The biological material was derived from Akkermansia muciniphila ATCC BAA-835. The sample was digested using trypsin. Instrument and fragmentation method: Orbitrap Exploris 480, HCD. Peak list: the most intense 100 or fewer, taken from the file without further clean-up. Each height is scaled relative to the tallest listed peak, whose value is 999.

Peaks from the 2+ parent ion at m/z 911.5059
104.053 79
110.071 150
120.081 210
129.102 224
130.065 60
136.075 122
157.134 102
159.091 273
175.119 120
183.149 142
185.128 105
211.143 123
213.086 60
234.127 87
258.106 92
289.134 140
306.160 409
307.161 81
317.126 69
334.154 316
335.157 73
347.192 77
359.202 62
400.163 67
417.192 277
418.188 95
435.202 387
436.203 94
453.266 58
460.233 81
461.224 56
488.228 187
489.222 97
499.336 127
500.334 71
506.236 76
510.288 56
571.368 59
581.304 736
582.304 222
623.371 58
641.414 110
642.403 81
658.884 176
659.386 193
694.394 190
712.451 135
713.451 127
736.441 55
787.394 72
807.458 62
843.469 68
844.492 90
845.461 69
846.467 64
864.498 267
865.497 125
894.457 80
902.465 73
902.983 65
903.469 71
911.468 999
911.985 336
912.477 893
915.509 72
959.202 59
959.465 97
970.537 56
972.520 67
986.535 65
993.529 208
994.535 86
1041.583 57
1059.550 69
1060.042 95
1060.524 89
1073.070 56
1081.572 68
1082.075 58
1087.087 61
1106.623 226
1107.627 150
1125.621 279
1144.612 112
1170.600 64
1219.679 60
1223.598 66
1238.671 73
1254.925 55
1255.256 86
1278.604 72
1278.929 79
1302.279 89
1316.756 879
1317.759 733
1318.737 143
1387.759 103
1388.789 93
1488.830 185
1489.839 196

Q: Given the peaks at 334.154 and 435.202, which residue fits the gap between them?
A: The interval measures 101.048 and matches threonine (T), residue mass 101.048.

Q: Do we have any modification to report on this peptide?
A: None to report.

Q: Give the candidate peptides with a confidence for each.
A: WFTAPILEGLLPHAEK (strong)

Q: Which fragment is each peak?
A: y3 at 347.192, y5 at 581.304, y6 at 694.394, y7 at 807.458, y8 at 864.498, y9 at 993.529, y10 at 1106.623, y11 at 1219.679, y12 at 1316.756, y12²⁺ at 658.884, y14 at 1488.830, b2 at 334.154, b3 at 435.202, b4 at 506.236, y1-H2O at 129.102, b3-H2O at 417.192, b4-H2O at 488.228, a2 at 306.160, parent-NH3²⁺ at 902.983, internal PI-CO at 183.149, internal PI at 211.143, internal PILEG at 510.288, internal PILEGL at 623.371, H immonium at 110.071, F immonium at 120.081, W immonium at 159.091, a2 iso1 at 307.161, b2 iso1 at 335.157, b3 iso1 at 436.203, y5 iso1 at 582.304, y12²⁺ iso1 at 659.386, y8 iso1 at 865.497, y9 iso1 at 994.535, y10 iso1 at 1107.627, y12 iso1 at 1317.759, y14 iso1 at 1489.839

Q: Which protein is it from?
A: D-3-phosphoglycerate dehydrogenase (Amuc_0705, B2UQ07), residues 358 to 373.

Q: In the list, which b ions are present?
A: b2, b3 and b4.

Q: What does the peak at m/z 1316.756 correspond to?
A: The identity of the m/z 1316.756 peak is y12: the last 12 residues (PILEGLLPHAEK), charge 1+.

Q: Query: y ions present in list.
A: y3, y5, y6, y7, y8, y9, y10, y11, y12 and y14.